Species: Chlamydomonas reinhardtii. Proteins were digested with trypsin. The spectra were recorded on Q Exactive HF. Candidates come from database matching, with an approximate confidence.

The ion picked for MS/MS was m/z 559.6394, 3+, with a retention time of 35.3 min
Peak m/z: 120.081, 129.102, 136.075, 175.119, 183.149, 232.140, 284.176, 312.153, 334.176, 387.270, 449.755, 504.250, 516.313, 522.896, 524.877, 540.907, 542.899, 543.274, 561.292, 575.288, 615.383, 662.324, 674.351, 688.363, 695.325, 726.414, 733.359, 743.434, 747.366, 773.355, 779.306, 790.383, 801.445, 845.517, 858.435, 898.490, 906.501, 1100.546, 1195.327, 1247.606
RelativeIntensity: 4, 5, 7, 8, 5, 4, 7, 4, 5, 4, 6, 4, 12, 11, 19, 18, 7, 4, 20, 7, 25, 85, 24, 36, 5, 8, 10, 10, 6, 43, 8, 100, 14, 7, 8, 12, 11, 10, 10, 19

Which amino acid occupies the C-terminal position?
That is arginine (R).

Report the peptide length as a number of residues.
Number of residues: 14.

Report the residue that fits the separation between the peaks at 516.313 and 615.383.
The residue mass of valine (V) is 99.068, which matches the gap of 99.070.

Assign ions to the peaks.
y1 = 175.12, y3 = 387.27, y4 = 516.31, y5 = 615.38, y6 = 743.43, y7 = 906.50, b5 = 575.29, b6 = 674.35, y6-NH3 = 726.41, imm(Y) = 136.08

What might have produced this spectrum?
LKAM(+15.99)DVPYQVELVR - 0.99

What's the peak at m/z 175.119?
The ion observed at m/z 175.119 is y1. It represents the last residue (R), charge 1+.

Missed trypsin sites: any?
1 found, after K2.